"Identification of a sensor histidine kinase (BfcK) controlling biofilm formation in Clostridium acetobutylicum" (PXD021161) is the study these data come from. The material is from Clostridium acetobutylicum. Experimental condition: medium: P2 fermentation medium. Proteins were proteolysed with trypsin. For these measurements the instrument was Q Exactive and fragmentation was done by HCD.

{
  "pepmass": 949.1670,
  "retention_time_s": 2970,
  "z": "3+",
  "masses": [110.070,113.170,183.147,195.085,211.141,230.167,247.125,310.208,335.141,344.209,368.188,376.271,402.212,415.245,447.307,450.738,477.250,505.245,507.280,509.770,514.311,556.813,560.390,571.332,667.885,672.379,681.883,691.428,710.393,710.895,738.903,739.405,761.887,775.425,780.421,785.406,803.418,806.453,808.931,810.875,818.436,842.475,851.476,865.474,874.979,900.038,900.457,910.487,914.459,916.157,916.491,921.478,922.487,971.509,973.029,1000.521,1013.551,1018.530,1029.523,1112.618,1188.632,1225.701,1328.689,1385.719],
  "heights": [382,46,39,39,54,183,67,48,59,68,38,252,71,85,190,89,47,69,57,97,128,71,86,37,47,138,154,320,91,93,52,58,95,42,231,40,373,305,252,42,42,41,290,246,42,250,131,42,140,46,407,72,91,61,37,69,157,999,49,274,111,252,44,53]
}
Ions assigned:
- imm(H), 110.070
- int. PL-CO, 183.147
- int. HG, 195.085
- int. PL, 211.141
- intact tag, 230.167
- int. PLV, 310.208
- b1, 344.209
- y1, 376.271
- b2, 415.245
- y2, 447.307
- y7++, 509.770
- b3, 514.311
- y3, 560.390
- b4, 571.332
- b5, 672.379
- b11++, 681.883
- y4, 691.428
- b12++, 710.393
- b12++ iso1, 710.895
- b13++, 738.903
- b13++ iso1, 739.405
- y13-H3PO4++, 761.887
- a6, 775.425
- b14-H3PO4++, 780.421
- b6-H2O, 785.406
- b6, 803.418
- y5, 806.453
- b15-H3PO4++, 808.931
- y13++, 810.875
- y14-H3PO4++, 818.436
- b16-H3PO4++, 865.474
- b16++, 914.459
- precursor-H3PO4+++, 916.491
- y6, 921.478
- b18-H3PO4++, 971.509
- y17-H3PO4++, 973.029
- y7-H2O, 1000.521
- b8, 1013.551
- y7, 1018.530
- b9, 1112.618
- y9, 1188.632
- b10, 1225.701
- y11-H3PO4, 1328.689
- y12-H3PO4, 1385.719
Shortlist:
1. (+229.16)-NAVGTMPLVLHGGT(+79.97)GIPDDMIAK(+229.16) (prob. 0.99)
Chemical formula: C116[13C]8H208N29[15N]2O38PS2 | Precursor mass error: +3.8 ppm | Explained intensity: 81% | Backbone bonds with an ion: 20 of 22 | Species: Clostridium acetobutylicum | Neutral mass: 2844.479 Da | Order not fixed by the main ion series: P7-L8, G15-I16